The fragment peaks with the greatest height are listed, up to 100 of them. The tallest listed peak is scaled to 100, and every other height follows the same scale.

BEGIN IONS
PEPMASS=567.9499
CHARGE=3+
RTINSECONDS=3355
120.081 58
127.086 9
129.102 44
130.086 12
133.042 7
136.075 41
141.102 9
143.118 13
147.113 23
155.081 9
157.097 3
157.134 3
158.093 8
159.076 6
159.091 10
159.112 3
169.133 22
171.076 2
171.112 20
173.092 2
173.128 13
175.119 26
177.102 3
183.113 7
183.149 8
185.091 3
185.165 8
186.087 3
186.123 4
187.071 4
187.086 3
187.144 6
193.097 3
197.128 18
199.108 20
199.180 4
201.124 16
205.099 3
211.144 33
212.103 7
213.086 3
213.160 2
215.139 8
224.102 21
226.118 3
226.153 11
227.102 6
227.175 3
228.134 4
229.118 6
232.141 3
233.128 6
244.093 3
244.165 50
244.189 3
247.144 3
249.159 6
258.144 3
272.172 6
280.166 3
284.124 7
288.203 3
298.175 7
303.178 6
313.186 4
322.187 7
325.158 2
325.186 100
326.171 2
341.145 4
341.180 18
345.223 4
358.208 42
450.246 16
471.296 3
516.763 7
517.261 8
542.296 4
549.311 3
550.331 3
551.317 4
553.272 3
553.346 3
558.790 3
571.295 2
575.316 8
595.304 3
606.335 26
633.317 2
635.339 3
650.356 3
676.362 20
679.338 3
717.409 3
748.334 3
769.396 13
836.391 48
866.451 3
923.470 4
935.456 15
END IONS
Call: no reliable match
Measured neutral mass: 1700.828 Da

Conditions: The sample derives from Homo sapiens. Conditions of this sample: strain: RT-112; material: cultured cells; genotype: HDAC5 overexpression (lentiviral); health: urothelial carcinoma; medium: DMEM GlutaMAX with 10% fetal calf serum. Proteins were subjected to digestion with trypsin. Acquisition details: instrument Q Exactive, fragmentation HCD.